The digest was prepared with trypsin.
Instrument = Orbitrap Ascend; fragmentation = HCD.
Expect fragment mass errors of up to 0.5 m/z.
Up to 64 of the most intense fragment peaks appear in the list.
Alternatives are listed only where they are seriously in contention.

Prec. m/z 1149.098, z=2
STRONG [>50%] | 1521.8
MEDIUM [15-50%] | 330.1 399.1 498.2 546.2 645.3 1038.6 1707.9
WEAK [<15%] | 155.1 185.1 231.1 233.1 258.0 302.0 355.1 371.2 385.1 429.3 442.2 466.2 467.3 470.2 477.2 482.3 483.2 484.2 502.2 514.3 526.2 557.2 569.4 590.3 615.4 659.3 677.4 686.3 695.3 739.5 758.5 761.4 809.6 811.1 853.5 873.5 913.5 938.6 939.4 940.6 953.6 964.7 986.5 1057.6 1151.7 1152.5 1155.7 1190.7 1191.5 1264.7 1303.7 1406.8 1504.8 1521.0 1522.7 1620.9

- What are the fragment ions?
  1521.8 is y14, 330.1 is b3, 1038.6 is y10, 1707.9 is y16, 477.2 is b4, 659.3 is b6-H2O, 1151.7 is y11, 761.4 is y14²⁺, 1504.8 is y14-NH3, 590.3 is b5, 1406.8 is y13-H2O, 1620.9 is y15, 569.4 is y5, 1522.7 is y14 M+1, 677.4 is b6, 482.3 is y4, 739.5 is y7, 811.1 is y15²⁺, 302.0 is a3, 964.7 is y9-NH3, 853.5 is y8, 758.5 is b7-H2O, 231.1 is b2, 1264.7 is y12, 155.1 is y1, 873.5 is b8

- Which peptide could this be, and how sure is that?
  DDVFLSVPC(+57.02)ILGQNGISDLVK(+8.01)
Confidence: 99%